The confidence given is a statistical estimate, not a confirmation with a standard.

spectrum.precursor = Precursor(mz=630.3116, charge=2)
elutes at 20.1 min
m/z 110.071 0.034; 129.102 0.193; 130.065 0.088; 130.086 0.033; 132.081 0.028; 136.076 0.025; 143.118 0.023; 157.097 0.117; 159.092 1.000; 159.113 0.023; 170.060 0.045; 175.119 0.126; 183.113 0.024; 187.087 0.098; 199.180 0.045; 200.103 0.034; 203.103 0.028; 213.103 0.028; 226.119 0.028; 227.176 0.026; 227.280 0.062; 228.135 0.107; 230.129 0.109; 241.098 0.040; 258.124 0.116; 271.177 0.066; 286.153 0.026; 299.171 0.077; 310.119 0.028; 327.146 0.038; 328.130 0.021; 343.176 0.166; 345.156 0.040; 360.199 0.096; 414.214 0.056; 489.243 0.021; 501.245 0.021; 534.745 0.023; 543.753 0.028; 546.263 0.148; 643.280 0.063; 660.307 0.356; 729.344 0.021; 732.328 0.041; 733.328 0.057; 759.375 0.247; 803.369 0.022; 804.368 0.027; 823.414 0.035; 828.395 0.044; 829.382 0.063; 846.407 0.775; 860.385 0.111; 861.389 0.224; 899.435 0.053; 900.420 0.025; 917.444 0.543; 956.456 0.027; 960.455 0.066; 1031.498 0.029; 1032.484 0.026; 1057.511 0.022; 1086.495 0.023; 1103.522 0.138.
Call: GVWASVNGEGQR - near certain, 99%
Mods: none; Error: +2.5 ppm; Explained intensity: 73%; Bond coverage: 9 of 11; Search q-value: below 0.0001; Observed mass: 1258.609 Da
Peak labels: 129.102 [a2], 157.097 [b2], 159.092 [immonium W], 175.119 [y1], 230.129 [int(WA-CO)], 258.124 [int(WA)], 286.153 [y2-NH3], 327.146 [int(WAS-H2O)], 343.176 [b3], 345.156 [int(WAS)], 360.199 [y3], 414.214 [b4], 489.243 [y4], 501.245 [b5], 543.753 [y10-NH3++], 546.263 [y5], 643.280 [y6-NH3], 660.307 [y6], 759.375 [y7], 828.395 [y8-H2O], 829.382 [y8-NH3], 846.407 [y8], 899.435 [y9-H2O], 900.420 [b9], 917.444 [y9], 1086.495 [y10-NH3], 1103.522 [y10]

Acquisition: Digested with trypsin. For these spectra the fragmentation method was HCD.